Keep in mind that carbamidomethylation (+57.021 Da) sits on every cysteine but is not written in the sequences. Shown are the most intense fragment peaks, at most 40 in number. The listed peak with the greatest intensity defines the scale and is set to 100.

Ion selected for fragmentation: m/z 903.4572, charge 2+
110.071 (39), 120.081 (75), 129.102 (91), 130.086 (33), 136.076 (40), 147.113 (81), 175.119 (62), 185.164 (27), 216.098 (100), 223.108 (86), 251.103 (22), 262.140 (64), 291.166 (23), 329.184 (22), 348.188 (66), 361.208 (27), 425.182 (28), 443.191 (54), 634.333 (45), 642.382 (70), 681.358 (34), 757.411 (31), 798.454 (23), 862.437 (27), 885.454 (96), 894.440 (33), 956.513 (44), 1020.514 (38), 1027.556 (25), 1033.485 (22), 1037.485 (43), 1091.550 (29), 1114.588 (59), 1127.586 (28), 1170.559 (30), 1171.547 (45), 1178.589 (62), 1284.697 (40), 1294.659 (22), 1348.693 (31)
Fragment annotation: 175.119 (y1), 216.098 (b2), 329.184 (b3), 862.437 (y7), 894.440 (precursor-H2O++), 956.513 (y9-CH4SO), 1020.514 (y9), 1027.556 (y10-CH4SO), 1091.550 (y10), 1114.588 (b12), 1178.589 (y11), 1284.697 (y13-CH4SO), 1348.693 (y13)
Match: SQLQ(deam)GLSASAGLLEQM(ox)R, probable, 95%
Modified residues: deamidation on Q4 and oxidation on M16
Cleavages seen: 9 of 16
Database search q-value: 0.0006
Species: Homo sapiens

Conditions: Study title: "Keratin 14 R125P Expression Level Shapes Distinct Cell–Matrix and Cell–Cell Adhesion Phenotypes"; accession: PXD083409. The sample is from Homo sapiens. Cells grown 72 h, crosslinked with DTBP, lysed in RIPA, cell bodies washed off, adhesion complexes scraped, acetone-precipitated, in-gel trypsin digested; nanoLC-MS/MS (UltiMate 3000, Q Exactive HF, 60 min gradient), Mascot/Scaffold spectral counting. Sample details: material: integrin adhesion complexes from keratinocytes; time: 72 h culture; extract: DTBP-crosslinked integrin adhesion complex isolation, in-gel trypsin digestion. Cleaved with trypsin. Which instrument? Q Exactive HF.